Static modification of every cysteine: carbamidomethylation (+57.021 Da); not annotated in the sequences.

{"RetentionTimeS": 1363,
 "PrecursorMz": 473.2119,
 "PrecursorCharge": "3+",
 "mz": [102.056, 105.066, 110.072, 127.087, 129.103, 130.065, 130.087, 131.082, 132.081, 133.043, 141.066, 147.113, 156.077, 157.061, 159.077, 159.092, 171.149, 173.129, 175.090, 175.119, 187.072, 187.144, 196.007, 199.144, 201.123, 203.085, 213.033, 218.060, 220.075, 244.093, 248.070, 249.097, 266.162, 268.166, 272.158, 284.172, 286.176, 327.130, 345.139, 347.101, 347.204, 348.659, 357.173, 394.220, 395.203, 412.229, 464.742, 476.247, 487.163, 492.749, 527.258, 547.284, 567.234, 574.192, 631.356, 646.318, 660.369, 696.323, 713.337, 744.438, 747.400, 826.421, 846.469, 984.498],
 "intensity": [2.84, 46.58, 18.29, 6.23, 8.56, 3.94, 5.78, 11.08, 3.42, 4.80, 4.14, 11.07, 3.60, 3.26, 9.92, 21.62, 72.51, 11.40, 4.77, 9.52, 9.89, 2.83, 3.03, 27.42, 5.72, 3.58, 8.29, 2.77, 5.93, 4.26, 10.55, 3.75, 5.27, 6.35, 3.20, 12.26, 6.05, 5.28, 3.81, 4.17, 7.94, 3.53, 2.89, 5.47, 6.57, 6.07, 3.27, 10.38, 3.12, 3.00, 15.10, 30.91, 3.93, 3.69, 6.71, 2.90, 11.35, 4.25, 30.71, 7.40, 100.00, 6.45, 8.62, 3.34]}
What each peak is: {"y1 +K": 147.113, "y2 +H": 284.172, "y3 +Q": 412.229, "y4 +D": 527.258, "y5 +W": 713.337, "y5++": 357.173, "y6 +I": 826.421, "y8 +GT": 984.498, "y8++": 492.749, "b2 +SC": 248.070, "y1-H2O": 129.103, "y1-NH3": 130.087, "y2-H2O": 266.162, "y3-H2O": 394.220, "y3-NH3": 395.203, "y5-NH3++": 348.659, "b6-H2O": 574.192, "a2": 220.075, "internal GEG": 244.093, "internal GTI": 272.158, "internal GEGT": 345.139, "internal CGE": 347.101, "internal WDQH": 567.234, "immonium E": 102.056, "immonium H": 110.072, "immonium C(cam)": 133.043, "immonium W": 159.092}
Best match: SCGEGTIWDQHK
Confidence: secure
Molecular formula: C59H88N18O21S
Matched intensity: 31%
Bonds covered: 8 of 11
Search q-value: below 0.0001
Probable co-eluting peptide: VVSLAEATR (2+), giving y1 175.119, b2 199.144, b3 286.176, y3 347.204, y4 476.247, y5 547.284, y6 660.369, y7 747.400, y8 846.469

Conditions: The peptides result from digestion with trypsin. How were the ions fragmented? By HCD.